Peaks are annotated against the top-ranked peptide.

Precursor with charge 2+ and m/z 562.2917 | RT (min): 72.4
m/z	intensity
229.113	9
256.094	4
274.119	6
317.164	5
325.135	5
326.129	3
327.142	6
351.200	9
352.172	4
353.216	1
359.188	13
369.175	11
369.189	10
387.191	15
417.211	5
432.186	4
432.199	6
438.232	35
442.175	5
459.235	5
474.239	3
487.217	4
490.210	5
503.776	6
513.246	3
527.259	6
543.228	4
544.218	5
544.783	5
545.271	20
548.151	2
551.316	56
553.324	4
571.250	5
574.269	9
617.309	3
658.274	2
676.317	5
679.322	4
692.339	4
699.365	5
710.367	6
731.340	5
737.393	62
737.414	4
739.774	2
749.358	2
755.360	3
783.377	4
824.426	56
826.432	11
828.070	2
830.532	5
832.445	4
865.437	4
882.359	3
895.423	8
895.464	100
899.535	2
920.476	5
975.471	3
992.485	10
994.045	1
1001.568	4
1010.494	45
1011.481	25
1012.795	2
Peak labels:
int. SW: 274.119
y3: 351.200
b4-H2O: 369.175
y4: 438.232
y5: 551.316
y6: 737.393
y7: 824.426
y8: 895.464
y9-H2O: 992.485
y9: 1010.494
Peptide call: IDASWLSFGK
Confidence: 0.99
Next best: none in contention
Chemical formula: C53H78N12O15
Cleavages seen: 7 of 9
Protein: SusC-like TonB-dependent receptor (Fjoh_0403, A5FMY7)
Location: 684-693
Species: Flavobacterium johnsoniae
Neutral mass: 1122.569 Da
Peptide ends: one end was not made by the enzyme
Stretches of unproven order: F8-K10

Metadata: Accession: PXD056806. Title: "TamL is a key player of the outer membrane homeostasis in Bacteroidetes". Sample species: Flavobacterium johnsoniae. Sample conditions: medium: CYE medium. Digested with trypsin. Run on timsTOF Pro.